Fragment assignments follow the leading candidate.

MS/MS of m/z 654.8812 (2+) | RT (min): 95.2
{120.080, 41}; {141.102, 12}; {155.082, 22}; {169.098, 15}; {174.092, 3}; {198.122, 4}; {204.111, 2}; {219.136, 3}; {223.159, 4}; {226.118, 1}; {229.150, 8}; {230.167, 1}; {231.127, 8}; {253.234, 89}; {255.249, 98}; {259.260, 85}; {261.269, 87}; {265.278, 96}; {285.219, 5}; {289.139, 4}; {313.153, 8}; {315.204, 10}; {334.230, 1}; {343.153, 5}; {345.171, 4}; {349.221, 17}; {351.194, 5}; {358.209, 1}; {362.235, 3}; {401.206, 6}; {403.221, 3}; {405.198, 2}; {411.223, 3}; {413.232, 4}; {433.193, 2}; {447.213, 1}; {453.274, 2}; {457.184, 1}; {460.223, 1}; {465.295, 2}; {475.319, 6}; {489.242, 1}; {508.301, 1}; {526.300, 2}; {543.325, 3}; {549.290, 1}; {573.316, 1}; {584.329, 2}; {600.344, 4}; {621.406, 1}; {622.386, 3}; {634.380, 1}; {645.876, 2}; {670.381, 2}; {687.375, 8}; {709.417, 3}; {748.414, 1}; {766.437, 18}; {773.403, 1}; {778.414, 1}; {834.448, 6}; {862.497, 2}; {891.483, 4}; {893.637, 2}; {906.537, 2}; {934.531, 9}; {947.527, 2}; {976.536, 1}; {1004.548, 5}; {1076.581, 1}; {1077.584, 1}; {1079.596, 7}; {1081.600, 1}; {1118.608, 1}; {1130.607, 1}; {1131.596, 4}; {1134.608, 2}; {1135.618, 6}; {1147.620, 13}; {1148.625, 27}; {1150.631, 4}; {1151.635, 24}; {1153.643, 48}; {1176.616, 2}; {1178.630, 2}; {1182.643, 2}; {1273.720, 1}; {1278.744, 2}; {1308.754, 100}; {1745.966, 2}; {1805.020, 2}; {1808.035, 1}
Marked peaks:
| m/z | ion |
|---|---|
| 543.325 | y5 |
| 600.344 | y6 +G |
| 687.375 | y7 +S |
| 834.448 | y8 +F |
| 947.527 | y9 +I |
| 362.235 | b1 +(tmtpro)-G |
| 475.319 | b2 +I |
| 622.386 | b3 +F |
| 709.417 | b4 +S |
| 766.437 | b5 +G |
| 934.531 | b7 +PA |
| 358.209 | y3-NH3 |
| 526.300 | y5-NH3 |
| 906.537 | a7 |
| 645.876 | prec-H2O++ |
| 1308.754 | prec |
| 120.080 | imm(F) |
Possible identities:
1. (tmtpro)-GIFSGPAISR, probability 90%
Chemical formula: C53[13C]7H98N14[15N]2O16
Mass error: -3.3 ppm
Share of listed intensity explained: 21%
Backbone bonds with an ion: 6 of 9
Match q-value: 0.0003
Precursor neutral mass: 1307.748 Da
Order taken from the database: P6-A7, I8-R10

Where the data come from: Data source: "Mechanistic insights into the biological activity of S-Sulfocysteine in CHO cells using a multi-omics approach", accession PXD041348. Species: Cricetulus griseus. Sample details: run type: fraction series; strain: CHO-K1 GS; material: cells; extract: tryptic peptides, high pH reversed-phase fraction; fraction: fraction 4. Proteins were subjected to digestion with trypsin. Recorded on timsTOF Pro.